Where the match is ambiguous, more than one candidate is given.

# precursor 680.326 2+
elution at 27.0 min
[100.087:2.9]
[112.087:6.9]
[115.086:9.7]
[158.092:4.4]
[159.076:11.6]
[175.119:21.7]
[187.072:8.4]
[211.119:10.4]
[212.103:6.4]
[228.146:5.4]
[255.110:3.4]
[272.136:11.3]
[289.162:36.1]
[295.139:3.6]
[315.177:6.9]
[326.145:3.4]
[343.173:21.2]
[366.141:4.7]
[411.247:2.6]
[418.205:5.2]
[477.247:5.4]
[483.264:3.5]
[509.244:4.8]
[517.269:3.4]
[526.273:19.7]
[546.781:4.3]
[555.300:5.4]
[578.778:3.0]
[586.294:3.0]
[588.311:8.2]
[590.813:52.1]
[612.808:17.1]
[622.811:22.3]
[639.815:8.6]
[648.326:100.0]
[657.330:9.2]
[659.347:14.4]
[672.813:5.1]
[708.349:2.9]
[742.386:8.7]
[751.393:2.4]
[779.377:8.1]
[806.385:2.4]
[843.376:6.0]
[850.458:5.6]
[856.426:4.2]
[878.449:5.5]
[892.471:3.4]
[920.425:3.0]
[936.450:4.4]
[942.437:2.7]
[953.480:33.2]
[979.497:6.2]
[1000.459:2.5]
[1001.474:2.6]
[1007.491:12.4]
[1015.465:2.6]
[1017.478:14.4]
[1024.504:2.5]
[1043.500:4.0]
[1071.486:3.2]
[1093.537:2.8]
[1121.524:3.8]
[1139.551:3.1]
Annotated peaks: 175.119 -> y1 | 289.162 -> y2 | 418.205 -> y3 | 517.269 -> y4 | 588.311 -> y5 | 659.347 -> y6 | 806.385 -> y7 | 920.425 -> y8 | 1017.478 -> y9 | 509.244 -> y9^2 | 622.811 -> y11^2 | 187.072 -> b2 | 343.173 -> b3 | 843.376 -> b8 | 1071.486 -> b10 | 158.092 -> y1-17 | 272.136 -> y2-17 | 742.386 -> y7-64 | 856.426 -> y8-64 | 953.480 -> y9-64 | 1000.459 -> y9-17 | 477.247 -> y9-64^2 | 578.778 -> y10-17^2 | 590.813 -> y11-64^2 | 326.145 -> b3-17 | 779.377 -> b8-64 | 878.449 -> b9-64 | 1007.491 -> b10-64 | 159.076 -> a2 | 315.177 -> a3 | 1043.500 -> a10 | 648.326 -> precursor-64^2 | 112.087 -> R-17 immonium
Candidate sequences: {"DARPNM[Oxidation]AAVENR": 0.99}
Modified residues: oxidation on M6
Molecular formula: C53H90N20O20S
Calculated mass: 1358.6361 Da
Intensity explained: 73%
Backbone bonds with an ion: 11 of 11
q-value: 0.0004
Precursor neutral mass: 1358.637 Da

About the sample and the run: Taxon: Haloferax volcanii. Experimental condition: material: cytoplasmic extract, nickel affinity eluate; extract: His6-tag co-affinity isolation, tryptic digest. Proteolysis: trypsin. The measurements used LTQ Orbitrap Velos as the mass spectrometer and HCD for fragmentation.